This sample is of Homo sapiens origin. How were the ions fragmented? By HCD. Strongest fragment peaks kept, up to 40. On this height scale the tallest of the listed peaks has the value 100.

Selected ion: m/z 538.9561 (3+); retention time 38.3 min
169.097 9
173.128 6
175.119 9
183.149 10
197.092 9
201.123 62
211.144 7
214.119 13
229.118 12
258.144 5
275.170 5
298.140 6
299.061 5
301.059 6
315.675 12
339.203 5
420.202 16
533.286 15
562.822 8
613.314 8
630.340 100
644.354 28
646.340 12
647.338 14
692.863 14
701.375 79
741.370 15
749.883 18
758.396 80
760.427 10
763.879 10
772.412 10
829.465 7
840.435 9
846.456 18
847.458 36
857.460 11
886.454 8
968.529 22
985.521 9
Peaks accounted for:
m/z 175.119: y1 +R
m/z 420.202: y3 +MN
m/z 533.286: y4 +L
m/z 630.340: y5 +P
m/z 315.675: y5^2
m/z 758.396: y6 +Q
m/z 968.529: y8 +PL
m/z 562.822: y9^2 +R
m/z 644.354: y10^2 +Y
m/z 701.375: y11^2 +N
m/z 214.119: b2 +VN
m/z 857.460: b7
m/z 985.521: b8 +Q
m/z 613.314: y5-17
m/z 741.370: y6-17
m/z 692.863: y11-17^2
m/z 749.883: y12-17^2
m/z 197.092: b2-17
m/z 840.435: b7-17
m/z 829.465: a7
m/z 183.149: int. PL-28
m/z 211.144: int. PL
m/z 339.203: int. PLQ
Proposed peptide: VNNYRPLQPLMNR
Chance of being right: 0.99
Could also be: none found
Mods: none
Monoisotopic mass: 1613.8460 Da
Error: +0.3 ppm
Protein match: Carbonic anhydrase 5A, mitochondrial (CA5A, P35218)
Residues: 278-290
Protein's organism: Homo sapiens